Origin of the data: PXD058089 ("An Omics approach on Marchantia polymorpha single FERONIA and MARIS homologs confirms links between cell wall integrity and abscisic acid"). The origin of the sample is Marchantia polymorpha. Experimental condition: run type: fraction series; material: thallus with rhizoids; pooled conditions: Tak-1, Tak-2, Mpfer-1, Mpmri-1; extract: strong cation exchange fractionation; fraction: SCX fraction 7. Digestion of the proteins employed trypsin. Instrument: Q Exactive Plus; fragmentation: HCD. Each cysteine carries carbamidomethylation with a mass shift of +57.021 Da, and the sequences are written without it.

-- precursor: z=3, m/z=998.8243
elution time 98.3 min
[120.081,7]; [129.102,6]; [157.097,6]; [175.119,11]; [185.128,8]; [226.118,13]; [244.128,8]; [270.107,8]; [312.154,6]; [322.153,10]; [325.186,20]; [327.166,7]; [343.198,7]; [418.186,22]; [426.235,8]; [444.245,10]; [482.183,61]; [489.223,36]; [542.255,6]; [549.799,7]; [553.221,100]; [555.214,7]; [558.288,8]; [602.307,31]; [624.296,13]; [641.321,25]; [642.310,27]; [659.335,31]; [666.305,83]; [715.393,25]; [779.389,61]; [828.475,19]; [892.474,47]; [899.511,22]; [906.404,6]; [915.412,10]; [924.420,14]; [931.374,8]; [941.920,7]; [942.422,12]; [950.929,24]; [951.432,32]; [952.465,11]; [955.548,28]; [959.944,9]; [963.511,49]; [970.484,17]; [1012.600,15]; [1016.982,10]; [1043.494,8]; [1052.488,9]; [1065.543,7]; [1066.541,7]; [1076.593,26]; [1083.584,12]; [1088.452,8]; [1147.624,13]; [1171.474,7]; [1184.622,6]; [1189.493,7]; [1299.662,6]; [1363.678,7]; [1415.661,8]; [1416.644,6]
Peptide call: GVSVTNTPDVLTDCTADTALALLLACM(ox)R
Reliability: 0.99
Modified residues: oxidation on M27 | Chemical formula: C124H212N34O45S3 | Mass error: +0.1 ppm | Matched intensity: 74% | Bond coverage: 18 of 27 | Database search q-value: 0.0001 | Precursor neutral mass: 2993.451 Da | Stretches of unproven order: G1-V2, P8-V10, L11-T12, D13-T18
Identified fragments: 553.221 [y(4)] | 666.305 [y(5)] | 779.389 [y(6)] | 482.183 [y(3)] | 963.511 [y(8)] | 892.474 [y(7)] | 489.223 [y(4)-CH4SO] | 602.307 [y(5)-CH4SO] | 659.335 [b(7)] | 642.310 [b(7)-NH3] | 1076.593 [y(9)] | 715.393 [y(6)-CH4SO] | 641.321 [b(7)-H2O] | 899.511 [y(8)-CH4SO] | 418.186 [y(3)-CH4SO] | 325.186 [b(4)-H2O] | 828.475 [y(7)-CH4SO] | 970.484 [b(10)] | 1012.600 [y(9)-CH4SO] | 226.118 [b(3)-H2O] | 1147.624 [y(10)] | 175.119 [y(1)] | 952.465 [b(10)-H2O] | 322.153 [y(2)] | 444.245 [b(5)] | 185.128 [int. AL] | 244.128 [b(3)] | 558.288 [b(6)] | 426.235 [b(5)-H2O] | 343.198 [b(4)] | 1066.541 [b(11)-NH3] | 1184.622 [b(12)] | 312.154 [int. PDV] | 157.097 [b(2)] | 129.102 [a(2)]